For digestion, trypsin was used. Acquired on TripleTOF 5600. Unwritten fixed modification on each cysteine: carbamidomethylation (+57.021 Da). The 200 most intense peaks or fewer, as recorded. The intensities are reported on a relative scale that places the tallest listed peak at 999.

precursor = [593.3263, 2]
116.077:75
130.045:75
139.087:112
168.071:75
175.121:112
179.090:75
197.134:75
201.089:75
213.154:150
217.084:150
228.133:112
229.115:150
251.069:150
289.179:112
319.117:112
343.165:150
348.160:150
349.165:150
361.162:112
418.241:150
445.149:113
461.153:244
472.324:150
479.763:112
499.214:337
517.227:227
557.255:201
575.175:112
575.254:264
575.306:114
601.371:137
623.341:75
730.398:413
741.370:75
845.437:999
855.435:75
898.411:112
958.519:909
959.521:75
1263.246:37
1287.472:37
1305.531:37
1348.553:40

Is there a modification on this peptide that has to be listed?
No modification to report.

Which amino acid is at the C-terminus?
R = arginine.

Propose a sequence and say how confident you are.
- GAVIDEEALLR - 0.99

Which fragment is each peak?
y1 at 175.12, internal EA at 201.09, b3 at 228.13, y4 at 472.32, y8^2 at 479.76, y5 at 601.37, y6 at 730.40, y7 at 845.44, y8 at 958.52, y8 isotope at 959.52

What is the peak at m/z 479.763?
The peak at m/z 479.763 is the ion y8^2, which here means the last 8 residues (IDEEALLR), charge 2+.

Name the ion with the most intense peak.
m/z 845.437 is identified as y7, representing the last 7 residues (DEEALLR), charge 1+.